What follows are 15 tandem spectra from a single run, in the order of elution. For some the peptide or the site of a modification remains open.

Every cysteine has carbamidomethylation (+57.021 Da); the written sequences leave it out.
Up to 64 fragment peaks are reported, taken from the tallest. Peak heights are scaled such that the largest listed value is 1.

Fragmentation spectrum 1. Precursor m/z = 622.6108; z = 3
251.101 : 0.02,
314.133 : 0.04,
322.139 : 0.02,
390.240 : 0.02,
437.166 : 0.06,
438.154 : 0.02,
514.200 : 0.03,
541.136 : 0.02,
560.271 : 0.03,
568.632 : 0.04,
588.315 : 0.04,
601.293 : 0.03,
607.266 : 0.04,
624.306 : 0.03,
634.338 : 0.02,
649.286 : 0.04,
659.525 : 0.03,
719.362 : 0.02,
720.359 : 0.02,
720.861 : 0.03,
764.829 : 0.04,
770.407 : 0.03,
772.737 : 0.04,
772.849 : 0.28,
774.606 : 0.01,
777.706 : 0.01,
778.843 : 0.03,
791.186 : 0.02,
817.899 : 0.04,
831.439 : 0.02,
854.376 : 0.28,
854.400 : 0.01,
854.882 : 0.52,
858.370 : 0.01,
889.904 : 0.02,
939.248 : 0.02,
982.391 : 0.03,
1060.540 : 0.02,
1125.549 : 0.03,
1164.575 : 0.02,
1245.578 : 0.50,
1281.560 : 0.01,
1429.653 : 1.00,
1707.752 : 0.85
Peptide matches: {"SAYDPDEIEEEQRER": "90%"}
PTMs: none | Bond coverage: 5 of 14 | Precursor neutral mass: 1864.811 Da
Matched peaks:
- y11, 1429.65
- y13, 1707.75
- y13 2+ isotope, 854.88
- y12 2+, 772.85
- y13 2+, 854.38
- b4, 437.17
- y4, 588.32
- b3, 322.14
- y14 2+, 889.90

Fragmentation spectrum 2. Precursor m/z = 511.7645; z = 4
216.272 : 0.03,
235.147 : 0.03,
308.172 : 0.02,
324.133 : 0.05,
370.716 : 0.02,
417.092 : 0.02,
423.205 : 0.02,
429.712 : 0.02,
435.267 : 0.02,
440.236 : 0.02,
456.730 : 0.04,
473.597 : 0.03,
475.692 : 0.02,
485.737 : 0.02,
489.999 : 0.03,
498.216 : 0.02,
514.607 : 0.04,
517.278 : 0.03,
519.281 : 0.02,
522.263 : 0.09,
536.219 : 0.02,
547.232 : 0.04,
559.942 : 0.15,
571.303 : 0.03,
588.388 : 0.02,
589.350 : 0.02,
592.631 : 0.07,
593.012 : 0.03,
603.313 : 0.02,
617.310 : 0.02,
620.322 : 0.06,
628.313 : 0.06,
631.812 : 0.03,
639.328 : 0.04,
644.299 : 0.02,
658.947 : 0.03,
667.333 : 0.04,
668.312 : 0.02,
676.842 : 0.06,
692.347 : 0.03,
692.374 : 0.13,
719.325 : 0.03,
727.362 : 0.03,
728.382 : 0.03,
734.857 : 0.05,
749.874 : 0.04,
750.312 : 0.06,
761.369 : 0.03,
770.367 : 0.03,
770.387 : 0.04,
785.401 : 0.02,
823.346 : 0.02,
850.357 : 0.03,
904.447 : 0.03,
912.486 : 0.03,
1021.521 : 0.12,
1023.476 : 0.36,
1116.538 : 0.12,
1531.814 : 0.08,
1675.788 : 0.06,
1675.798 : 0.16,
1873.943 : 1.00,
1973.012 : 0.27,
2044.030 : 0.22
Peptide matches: {"AVVVHADPDDLGKGGHELSK": "90%"}
PTMs: none | Bond coverage: 8 of 19 | Precursor neutral mass: 2043.029 Da
Matched peaks:
- y18, 1873.94
- y19, 1973.01
- precursor, 2044.03
- y16, 1675.80
- b7, 692.37
- y13 2+, 676.84
- y12 2+, 628.31
- y9, 912.49
- b9, 904.45
- y7, 727.36
- y15-NH3 2+, 761.37
- internal VVVH, 435.27
- internal PDDLG, 498.22
- internal VHA, 308.17

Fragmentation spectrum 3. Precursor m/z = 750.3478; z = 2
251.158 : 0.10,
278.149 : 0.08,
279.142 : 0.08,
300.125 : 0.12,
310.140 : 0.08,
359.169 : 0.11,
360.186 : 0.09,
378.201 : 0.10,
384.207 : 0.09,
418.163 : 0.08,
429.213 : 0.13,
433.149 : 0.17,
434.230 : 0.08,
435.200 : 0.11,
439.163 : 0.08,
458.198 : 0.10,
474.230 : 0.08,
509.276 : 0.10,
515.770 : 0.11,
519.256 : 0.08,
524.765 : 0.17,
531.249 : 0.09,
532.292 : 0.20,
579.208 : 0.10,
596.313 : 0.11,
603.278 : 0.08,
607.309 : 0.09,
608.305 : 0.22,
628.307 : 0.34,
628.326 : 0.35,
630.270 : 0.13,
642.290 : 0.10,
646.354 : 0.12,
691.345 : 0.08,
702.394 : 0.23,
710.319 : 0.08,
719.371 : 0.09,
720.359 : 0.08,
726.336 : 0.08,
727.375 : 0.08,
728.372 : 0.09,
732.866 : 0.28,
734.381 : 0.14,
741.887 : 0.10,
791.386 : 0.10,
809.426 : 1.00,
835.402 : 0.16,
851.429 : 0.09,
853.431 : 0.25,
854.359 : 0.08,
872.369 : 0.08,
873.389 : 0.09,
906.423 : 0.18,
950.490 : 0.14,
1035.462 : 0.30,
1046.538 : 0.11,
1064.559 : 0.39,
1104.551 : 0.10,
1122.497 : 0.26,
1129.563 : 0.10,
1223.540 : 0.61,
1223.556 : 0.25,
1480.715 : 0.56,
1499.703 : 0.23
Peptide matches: {"YLTSEDYPSPEAK": "99%"}
PTMs: none | Bond coverage: 6 of 12 | Precursor neutral mass: 1498.681 Da
Matched peaks:
- y11, 1223.54
- y6, 628.33
- y9, 1035.46
- y10, 1122.50
- y8, 906.42
- y7, 791.39
- b3, 378.20
- b3-H2O, 360.19
- y11-H2O 2+, 603.28
- b7-H2O, 854.36
- b7, 872.37

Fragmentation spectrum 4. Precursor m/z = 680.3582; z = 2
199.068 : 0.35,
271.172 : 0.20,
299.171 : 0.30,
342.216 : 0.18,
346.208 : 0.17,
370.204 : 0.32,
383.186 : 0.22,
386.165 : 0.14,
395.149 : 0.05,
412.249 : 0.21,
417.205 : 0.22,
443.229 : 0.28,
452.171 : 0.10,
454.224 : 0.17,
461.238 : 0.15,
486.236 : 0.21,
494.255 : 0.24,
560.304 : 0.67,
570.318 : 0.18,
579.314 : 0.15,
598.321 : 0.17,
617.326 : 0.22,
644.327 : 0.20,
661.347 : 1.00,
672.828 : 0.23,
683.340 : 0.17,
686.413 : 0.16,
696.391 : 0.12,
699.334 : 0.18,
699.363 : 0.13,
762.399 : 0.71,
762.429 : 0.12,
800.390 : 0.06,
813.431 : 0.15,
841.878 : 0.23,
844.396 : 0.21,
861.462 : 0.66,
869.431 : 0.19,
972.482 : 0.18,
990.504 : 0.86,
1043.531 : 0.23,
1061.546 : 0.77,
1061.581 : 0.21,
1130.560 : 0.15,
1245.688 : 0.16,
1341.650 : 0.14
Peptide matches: {"GGAIAEVTTVDQAK": "99%"}
PTMs: none | Bond coverage: 9 of 13 | Precursor neutral mass: 1358.702 Da
Matched peaks:
- y6, 661.35
- y9, 990.50
- y10, 1061.55
- y7, 762.40
- y5, 560.30
- y8, 861.46
- b5, 370.20
- b4, 299.17
- y4-H2O, 443.23
- y10-H2O, 1043.53
- y6-NH3, 644.33
- a5, 342.22
- y9-H2O, 972.48
- y3, 346.21
- b7, 598.32
- y12, 1245.69
- y11-NH3 2+, 579.31
- y4, 461.24
- b8, 699.36

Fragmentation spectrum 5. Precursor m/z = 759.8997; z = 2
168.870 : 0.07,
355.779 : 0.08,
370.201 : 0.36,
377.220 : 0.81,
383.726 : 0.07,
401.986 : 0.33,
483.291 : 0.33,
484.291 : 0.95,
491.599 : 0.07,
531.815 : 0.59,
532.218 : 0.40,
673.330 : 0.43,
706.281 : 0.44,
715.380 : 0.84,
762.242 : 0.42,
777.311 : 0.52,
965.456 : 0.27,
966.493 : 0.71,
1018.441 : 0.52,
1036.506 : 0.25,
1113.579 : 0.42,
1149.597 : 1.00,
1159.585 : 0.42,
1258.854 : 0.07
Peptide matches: {"AALNLASYGSSHSLK": "90%"}
PTMs: none | Bond coverage: 5 of 14 | Precursor neutral mass: 1517.785 Da
Matched peaks:
- y11, 1149.60
- y4, 484.29
- y7, 715.38
- b5, 483.29
- y9, 965.46
- y10, 1036.51

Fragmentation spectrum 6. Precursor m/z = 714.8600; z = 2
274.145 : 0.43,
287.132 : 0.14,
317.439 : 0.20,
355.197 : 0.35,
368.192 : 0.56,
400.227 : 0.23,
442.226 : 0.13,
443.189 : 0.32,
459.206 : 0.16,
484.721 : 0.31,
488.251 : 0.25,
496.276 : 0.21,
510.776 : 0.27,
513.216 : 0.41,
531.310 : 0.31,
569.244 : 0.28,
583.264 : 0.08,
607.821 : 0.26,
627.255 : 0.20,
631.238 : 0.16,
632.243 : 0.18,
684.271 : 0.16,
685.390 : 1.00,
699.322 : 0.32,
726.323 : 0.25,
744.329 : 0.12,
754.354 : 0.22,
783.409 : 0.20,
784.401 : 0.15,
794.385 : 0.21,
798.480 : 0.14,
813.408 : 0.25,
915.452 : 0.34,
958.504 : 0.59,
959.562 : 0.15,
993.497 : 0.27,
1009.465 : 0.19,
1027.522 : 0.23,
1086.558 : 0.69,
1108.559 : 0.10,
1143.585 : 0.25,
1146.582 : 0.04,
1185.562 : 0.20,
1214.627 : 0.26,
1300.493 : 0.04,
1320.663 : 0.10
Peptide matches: {"DVAGQCLPGSLSPK": "99%"}
PTMs: only the fixed ones | Bond coverage: 8 of 13 | Precursor neutral mass: 1427.705 Da
Matched peaks:
- y7, 685.39
- y10, 1086.56
- y9, 958.50
- internal LPGS, 355.20
- y5, 531.31
- y12 2+, 607.82
- y12, 1214.63
- y11, 1143.59
- b7-H2O, 726.32
- b12, 1185.56
- internal GQCL, 459.21
- b6, 631.24
- y8, 798.48
- b7, 744.33

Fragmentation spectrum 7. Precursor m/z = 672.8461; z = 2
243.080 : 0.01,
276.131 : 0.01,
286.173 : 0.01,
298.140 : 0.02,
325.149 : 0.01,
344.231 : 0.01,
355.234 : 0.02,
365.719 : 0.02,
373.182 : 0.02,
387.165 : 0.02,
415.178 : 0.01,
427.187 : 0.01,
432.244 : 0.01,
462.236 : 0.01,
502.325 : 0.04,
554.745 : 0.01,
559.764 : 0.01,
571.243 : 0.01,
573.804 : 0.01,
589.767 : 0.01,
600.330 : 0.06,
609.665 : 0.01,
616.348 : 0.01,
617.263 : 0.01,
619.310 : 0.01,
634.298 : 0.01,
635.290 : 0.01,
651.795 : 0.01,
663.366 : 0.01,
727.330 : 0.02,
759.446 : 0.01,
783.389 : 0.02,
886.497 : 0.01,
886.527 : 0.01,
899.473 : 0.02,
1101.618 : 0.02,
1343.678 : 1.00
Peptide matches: {"IIQMEEAIQNR": "60%"}
Precursor neutral mass: 1343.678 Da
Matched peaks:
- b3, 355.23
- b6-NH3, 727.33
- y9 2+, 559.76

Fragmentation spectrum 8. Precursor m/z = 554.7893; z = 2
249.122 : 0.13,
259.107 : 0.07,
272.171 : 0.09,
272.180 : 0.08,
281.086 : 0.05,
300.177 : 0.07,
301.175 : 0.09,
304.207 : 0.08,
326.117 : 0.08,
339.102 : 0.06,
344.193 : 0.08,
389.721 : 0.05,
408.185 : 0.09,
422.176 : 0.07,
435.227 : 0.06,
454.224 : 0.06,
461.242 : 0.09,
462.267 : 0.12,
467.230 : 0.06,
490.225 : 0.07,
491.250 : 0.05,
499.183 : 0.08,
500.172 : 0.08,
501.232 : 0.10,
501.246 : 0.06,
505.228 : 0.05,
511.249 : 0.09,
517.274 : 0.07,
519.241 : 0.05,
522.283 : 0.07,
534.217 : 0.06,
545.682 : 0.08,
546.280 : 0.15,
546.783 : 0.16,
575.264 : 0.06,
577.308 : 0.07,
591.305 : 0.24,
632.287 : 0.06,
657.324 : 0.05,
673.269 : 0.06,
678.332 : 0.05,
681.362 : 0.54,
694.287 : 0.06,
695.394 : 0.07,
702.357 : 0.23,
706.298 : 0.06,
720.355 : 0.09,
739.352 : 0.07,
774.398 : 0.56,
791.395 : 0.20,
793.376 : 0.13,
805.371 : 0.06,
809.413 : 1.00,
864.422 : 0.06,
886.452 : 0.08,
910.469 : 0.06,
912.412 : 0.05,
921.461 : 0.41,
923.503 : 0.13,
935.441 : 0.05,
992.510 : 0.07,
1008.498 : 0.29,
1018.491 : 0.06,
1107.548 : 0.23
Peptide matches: {"WIQGIGYSGK": "90%"}
PTMs: none | Bond coverage: 4 of 9 | Precursor neutral mass: 1107.564 Da
Matched peaks:
- y8, 809.41
- y7, 681.36
- y8-H2O, 791.40
- precursor-NH3 2+ isotope, 546.78
- precursor-NH3 2+, 546.28
- y5, 511.25
- a2, 272.18
- y4, 454.22

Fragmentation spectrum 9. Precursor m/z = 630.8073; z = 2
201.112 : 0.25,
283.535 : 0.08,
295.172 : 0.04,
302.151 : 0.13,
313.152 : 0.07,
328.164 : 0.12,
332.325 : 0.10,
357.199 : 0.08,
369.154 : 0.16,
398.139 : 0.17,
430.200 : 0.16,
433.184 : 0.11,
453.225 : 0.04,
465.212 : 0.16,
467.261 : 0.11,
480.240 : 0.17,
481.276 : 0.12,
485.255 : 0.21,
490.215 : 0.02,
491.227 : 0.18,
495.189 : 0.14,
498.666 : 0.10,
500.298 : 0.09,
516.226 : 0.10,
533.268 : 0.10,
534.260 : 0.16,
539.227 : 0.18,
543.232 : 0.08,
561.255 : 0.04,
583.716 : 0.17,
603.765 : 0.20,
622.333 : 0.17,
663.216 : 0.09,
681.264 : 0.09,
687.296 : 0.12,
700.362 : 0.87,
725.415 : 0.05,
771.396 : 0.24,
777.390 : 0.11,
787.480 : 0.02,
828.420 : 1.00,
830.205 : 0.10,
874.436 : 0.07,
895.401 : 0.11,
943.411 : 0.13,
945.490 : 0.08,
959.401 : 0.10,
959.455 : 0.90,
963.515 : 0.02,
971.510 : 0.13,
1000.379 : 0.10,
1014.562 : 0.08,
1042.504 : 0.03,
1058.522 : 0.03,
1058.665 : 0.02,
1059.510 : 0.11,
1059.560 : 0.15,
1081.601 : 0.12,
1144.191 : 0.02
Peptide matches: {"AMVMGAPLEDAR": "99%"}
PTMs: none | Bond coverage: 6 of 11 | Precursor neutral mass: 1259.600 Da
Matched peaks:
- y8, 828.42
- y9, 959.46
- y6, 700.36
- b8, 771.40
- y9 2+, 480.24
- b3, 302.15
- b6-H2O, 543.23
- b6, 561.26
- y10, 1058.52
- b5, 490.22

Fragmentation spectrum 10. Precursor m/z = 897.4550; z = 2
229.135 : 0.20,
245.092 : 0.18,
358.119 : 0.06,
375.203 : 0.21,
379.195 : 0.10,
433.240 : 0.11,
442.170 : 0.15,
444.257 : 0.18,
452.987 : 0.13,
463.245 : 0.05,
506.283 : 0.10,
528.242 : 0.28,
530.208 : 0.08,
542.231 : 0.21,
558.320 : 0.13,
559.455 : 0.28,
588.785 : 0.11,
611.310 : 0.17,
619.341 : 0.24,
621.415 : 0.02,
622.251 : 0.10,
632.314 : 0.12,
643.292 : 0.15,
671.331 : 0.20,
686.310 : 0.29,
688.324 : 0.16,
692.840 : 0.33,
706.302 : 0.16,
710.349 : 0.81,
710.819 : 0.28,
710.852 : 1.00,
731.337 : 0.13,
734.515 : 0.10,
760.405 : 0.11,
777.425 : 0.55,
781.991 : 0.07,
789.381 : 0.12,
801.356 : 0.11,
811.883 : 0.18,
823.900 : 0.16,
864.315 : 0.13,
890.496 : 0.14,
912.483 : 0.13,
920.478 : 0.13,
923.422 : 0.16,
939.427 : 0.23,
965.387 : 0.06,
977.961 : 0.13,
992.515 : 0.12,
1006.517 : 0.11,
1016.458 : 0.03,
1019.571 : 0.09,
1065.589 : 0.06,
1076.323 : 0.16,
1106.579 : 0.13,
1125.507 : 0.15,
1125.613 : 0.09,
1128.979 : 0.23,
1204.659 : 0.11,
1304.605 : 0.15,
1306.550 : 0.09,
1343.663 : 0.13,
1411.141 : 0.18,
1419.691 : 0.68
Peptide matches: {"FNIPESTDIGTSVGTGAK": "90%"}
PTMs: none | Bond coverage: 8 of 17 | Precursor neutral mass: 1792.895 Da
Matched peaks:
- y15 2+ isotope, 710.85
- y15 2+, 710.35
- y15, 1419.69
- y9, 777.43
- y7, 619.34
- b3, 375.20
- b2-NH3, 245.09
- b6, 688.32
- y17 2+, 823.90
- internal PESTDI, 643.29
- y10, 890.50
- y12, 1106.58
- b13-H2O, 1343.66
- b7, 789.38
- y5, 433.24
- y13-NH3 2+, 588.79
- internal PESTD, 530.21

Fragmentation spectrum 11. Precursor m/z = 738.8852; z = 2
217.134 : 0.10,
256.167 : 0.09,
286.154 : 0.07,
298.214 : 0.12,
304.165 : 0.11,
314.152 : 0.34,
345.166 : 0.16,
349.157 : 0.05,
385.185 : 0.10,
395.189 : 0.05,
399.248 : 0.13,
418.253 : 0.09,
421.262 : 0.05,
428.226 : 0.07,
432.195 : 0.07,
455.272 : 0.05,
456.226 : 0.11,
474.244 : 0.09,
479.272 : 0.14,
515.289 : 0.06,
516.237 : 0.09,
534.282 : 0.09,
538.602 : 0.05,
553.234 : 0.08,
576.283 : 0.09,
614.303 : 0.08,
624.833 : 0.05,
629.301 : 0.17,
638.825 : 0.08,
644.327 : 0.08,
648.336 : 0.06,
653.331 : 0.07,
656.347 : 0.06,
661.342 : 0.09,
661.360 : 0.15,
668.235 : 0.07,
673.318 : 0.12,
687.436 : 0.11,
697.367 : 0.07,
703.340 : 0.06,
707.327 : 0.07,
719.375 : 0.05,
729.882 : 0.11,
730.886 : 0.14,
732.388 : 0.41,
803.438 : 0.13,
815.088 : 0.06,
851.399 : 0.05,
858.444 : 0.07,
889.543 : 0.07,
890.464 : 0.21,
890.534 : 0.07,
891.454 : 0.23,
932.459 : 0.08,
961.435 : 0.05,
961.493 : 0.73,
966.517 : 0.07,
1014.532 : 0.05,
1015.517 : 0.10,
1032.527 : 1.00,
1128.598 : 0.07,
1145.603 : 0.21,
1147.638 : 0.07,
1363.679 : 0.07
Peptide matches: {"LSMIAASAAQELGSK": "99%"}
PTMs: none | Bond coverage: 9 of 14 | Precursor neutral mass: 1475.756 Da
Matched peaks:
- y11, 1032.53
- y10, 961.49
- y7, 732.39
- b3-H2O, 314.15
- y9, 890.46
- y12, 1145.60
- y6, 661.36
- y8, 803.44
- a3, 304.17
- precursor-H2O 2+, 729.88
- y11-NH3, 1015.52
- internal IAA, 256.17
- y13 2+, 638.83
- y6-NH3, 644.33
- y14, 1363.68
- y12-NH3, 1128.60
- b7-H2O, 656.35
- y5-H2O, 515.29
- y11-H2O, 1014.53

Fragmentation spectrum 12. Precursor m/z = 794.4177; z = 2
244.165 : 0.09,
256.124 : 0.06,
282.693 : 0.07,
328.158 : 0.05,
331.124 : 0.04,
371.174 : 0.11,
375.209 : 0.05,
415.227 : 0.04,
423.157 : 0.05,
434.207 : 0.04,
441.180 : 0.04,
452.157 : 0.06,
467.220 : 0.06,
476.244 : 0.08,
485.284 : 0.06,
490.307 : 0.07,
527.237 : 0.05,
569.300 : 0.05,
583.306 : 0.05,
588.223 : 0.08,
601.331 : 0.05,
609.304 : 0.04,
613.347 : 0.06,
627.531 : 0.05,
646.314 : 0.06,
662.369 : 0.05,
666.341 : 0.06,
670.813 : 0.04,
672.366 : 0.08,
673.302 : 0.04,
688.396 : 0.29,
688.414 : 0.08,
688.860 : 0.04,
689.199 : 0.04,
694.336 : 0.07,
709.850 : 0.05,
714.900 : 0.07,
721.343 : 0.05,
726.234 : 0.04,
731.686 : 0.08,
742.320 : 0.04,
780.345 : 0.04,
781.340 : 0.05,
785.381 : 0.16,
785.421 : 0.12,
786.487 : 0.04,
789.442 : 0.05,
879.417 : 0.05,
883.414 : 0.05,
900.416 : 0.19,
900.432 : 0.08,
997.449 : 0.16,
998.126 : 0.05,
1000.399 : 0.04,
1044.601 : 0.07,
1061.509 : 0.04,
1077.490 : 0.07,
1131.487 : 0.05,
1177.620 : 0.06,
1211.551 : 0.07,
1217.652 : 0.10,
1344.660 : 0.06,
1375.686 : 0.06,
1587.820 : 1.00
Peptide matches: {"CPISSQNIPTFVPK": "90%"}
PTMs: only the fixed ones | Bond coverage: 5 of 13 | Precursor neutral mass: 1586.821 Da
Matched peaks:
- precursor, 1587.82
- y6, 688.40
- precursor-H2O 2+, 785.42
- b3, 371.17
- y11, 1217.65
- y2, 244.17
- b8, 900.43
- y4, 490.31
- b12, 1344.66
- b8-NH3, 883.41
- b5-H2O, 527.24
- b6, 673.30

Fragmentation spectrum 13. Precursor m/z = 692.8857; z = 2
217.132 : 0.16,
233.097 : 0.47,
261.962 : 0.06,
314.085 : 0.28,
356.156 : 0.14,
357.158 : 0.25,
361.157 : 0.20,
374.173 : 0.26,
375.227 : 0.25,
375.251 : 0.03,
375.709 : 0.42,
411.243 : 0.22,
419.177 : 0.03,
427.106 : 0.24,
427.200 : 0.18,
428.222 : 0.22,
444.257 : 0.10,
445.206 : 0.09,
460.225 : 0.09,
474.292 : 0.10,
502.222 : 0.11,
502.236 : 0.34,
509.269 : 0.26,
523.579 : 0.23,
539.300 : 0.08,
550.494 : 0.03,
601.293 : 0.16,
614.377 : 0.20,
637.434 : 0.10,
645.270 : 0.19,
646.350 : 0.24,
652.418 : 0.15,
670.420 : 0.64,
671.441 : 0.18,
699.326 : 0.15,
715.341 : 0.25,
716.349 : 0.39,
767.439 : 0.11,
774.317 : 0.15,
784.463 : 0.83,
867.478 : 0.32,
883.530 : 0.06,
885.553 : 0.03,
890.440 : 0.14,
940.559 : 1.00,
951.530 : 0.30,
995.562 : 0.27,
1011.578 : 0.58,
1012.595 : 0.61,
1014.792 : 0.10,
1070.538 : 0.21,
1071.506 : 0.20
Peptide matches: {"EMLAGVNPVVISR": "90%"}
PTMs: none | Bond coverage: 7 of 12 | Precursor neutral mass: 1383.757 Da
Matched peaks:
- y9, 940.56
- y7, 784.46
- y6, 670.42
- y10, 1011.58
- a2, 233.10
- b5, 502.24
- b3, 374.17
- y3, 375.23
- b7, 715.34
- b4-H2O, 427.20
- b6, 601.29
- y6-H2O, 652.42
- b3-H2O, 356.16
- y7-NH3, 767.44
- y4, 474.29
- b4, 445.21
- y8, 883.53

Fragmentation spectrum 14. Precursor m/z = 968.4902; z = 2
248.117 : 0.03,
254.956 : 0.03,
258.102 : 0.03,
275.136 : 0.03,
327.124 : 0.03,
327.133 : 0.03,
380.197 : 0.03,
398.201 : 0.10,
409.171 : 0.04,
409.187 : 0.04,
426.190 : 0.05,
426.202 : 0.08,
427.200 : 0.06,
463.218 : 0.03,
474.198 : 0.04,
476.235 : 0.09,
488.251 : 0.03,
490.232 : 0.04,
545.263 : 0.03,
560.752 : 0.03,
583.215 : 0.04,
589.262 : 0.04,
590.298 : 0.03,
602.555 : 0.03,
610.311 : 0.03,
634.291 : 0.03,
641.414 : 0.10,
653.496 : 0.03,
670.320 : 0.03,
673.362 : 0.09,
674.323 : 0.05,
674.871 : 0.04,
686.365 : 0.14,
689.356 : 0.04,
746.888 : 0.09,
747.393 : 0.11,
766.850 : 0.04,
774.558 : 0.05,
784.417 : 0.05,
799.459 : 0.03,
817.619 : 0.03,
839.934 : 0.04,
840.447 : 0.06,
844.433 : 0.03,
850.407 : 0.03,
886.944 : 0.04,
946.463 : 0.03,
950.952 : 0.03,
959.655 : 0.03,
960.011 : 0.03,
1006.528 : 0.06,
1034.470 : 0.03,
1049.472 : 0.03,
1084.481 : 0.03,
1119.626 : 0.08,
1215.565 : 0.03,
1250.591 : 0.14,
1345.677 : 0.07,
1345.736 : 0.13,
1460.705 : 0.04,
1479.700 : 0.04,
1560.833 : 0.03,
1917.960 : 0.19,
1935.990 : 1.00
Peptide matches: {"EQSVFPELSYDALGKPR": "90%"}
PTMs: none | Bond coverage: 7 of 16 | Precursor neutral mass: 1934.966 Da
Matched peaks:
- precursor, 1935.99
- y12, 1345.74
- y13 2+ isotope, 747.39
- y6, 641.41
- y12 2+, 673.36
- y13 2+, 746.89
- y10, 1119.63
- b4-H2O, 426.20
- y9, 1006.53
- b13, 1479.70
- y15 2+, 839.93
- b3-H2O, 327.13
- b6-H2O, 670.32

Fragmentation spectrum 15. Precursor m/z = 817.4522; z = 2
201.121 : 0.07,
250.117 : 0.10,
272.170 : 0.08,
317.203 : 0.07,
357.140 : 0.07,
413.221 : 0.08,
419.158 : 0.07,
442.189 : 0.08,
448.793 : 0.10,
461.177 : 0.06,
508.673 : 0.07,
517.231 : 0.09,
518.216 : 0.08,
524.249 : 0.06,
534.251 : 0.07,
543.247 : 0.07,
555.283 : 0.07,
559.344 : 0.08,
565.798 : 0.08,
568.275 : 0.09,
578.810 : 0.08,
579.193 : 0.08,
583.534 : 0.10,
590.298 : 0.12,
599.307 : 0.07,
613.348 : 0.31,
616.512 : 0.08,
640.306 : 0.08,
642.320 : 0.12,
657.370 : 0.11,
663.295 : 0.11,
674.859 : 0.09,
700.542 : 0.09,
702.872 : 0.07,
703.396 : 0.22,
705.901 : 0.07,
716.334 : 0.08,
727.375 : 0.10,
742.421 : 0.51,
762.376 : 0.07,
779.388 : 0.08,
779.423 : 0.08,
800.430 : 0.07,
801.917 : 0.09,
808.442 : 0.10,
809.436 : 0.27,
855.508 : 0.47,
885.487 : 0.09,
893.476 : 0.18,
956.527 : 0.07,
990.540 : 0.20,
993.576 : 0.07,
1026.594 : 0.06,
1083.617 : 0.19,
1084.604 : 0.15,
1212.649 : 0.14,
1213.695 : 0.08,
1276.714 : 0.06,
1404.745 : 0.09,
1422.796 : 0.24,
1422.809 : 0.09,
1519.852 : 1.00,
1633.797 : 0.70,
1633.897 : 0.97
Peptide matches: {"NPPIEEVIQSGVVPR": "99%"}
PTMs: none | Bond coverage: 7 of 14 | Precursor neutral mass: 1632.890 Da
Matched peaks:
- y14, 1519.85
- precursor, 1633.90
- y7, 742.42
- y8, 855.51
- y13, 1422.80
- y13-NH3 2+, 703.40
- y10, 1083.62
- y11, 1212.65
- b6-NH3, 663.30
- precursor-H2O 2+, 808.44
- y2, 272.17
- b7, 779.39
- b7-NH3, 762.38
- b5-NH3, 534.25

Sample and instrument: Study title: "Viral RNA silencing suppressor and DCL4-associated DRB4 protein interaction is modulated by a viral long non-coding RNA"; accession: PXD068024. The origin of the sample is Nicotiana benthamiana. Agroinfiltrated leaves; biotin 200 µM for 6 h; RIPA lysis, desalting, streptavidin bead enrichment, on-bead trypsin digestion; nanoElute 2 with timsTOF Pro 2, DDA. Anti-Flag immunoprecipitation runs on Q Exactive Plus. Experimental condition: material: leaf; treatment: TurboID-EYFP-p14 (bait); extract: streptavidin enrichment of biotinylated proteins; dose: 200 µM biotin; time: 40 h post-infiltration plus 6 h biotin; method: timsTOF Pro 2, DDA. The digestion used trypsin.